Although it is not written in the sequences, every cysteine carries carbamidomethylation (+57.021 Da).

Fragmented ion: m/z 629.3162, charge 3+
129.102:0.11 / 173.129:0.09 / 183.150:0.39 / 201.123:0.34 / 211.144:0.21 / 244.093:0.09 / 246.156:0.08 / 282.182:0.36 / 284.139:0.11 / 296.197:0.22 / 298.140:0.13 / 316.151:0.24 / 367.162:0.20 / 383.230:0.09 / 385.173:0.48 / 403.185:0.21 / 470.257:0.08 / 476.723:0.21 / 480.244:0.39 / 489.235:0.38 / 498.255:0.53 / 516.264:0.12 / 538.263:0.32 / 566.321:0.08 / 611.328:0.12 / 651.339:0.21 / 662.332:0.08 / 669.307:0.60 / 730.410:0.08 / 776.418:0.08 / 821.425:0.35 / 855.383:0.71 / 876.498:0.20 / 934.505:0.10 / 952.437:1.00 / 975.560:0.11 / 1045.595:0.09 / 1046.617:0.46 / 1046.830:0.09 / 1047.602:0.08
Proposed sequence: GFKPLYDIPWMYEAR [fairly high]
Molecular formula: C91H128N20O22S; Precursor mass error: +1.9 ppm; Share of listed intensity explained: 38%; Backbone bonds with an ion: 6 of 14; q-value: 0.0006; Neutral mass: 1884.927 Da
Annotation: y2 at 246.156; y7++ at 476.723; int(PLYD) at 489.235; y4 at 538.263; y5 at 669.307; b7 at 821.425; y6 at 855.383; b8 at 934.505; y7 at 952.437

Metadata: Species in the dataset: Spodoptera frugiperda and Trichoplusia ni. The sample: strain: High Five; material: cells; extract: tryptic peptides, high pH reversed-phase prefractionated; method: MaxQuant Andromeda peak list, HCD FTMS. Protease used: trypsin. Charge deconvolution was applied to those fragments whose charge was readable.